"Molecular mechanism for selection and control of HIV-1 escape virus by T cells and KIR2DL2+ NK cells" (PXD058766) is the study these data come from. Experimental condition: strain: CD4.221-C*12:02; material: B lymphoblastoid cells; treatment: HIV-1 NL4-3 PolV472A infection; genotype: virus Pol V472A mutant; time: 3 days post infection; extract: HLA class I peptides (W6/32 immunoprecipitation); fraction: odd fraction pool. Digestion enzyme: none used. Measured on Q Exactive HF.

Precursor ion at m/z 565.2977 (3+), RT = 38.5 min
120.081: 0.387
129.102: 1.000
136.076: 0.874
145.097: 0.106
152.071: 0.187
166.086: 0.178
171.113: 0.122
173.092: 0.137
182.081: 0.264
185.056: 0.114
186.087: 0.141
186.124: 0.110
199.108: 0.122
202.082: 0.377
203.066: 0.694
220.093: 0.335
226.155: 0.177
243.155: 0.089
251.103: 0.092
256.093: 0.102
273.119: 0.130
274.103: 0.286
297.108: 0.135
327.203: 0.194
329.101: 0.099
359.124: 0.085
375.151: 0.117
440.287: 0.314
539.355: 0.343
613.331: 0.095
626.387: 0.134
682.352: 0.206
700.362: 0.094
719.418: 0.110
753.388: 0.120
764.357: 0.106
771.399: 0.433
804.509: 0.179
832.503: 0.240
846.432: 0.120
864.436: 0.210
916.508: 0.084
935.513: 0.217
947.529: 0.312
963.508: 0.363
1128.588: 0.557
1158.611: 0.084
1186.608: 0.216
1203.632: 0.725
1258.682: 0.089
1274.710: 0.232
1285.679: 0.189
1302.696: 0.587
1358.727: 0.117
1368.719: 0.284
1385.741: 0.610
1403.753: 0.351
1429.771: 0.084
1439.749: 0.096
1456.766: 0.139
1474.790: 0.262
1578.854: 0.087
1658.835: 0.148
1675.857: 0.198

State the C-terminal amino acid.
Serine, i.e. S.

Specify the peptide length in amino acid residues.
The peptide is 16 residues long.

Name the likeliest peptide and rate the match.
  TPKIVSGKDYNVTANS 0.99

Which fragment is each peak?
| m/z | ion |
|---|---|
| 220.093 | y2 |
| 199.108 | b2 |
| 327.203 | b3 |
| 440.287 | b4 |
| 539.355 | b5 |
| 626.387 | b6 |
| 1203.632 | b11 |
| 1302.696 | b12 |
| 1403.753 | b13 |
| 1474.790 | b14 |
| 202.082 | y2-H2O |
| 203.066 | y2-NH3 |
| 273.119 | y3-H2O |
| 274.103 | y3-NH3 |
| 375.151 | y4-NH3 |
| 1186.608 | b11-NH3 |
| 1285.679 | b12-NH3 |
| 1385.741 | b13-H2O |
| 171.113 | a2 |
| 1274.710 | a12 |
| 145.097 | int(TA-CO) |
| 173.092 | int(TA) |
| 186.087 | int(AN) |
| 186.124 | int(GK) |
| 226.155 | int(PK) |
| 136.076 | imm. Y |

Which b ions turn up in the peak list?
b2, b3, b4, b5, b6, b11, b12, b13 and b14.

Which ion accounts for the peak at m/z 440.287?
At m/z 440.287: b4, corresponding to the first 4 residues (TPKI), charge 1+.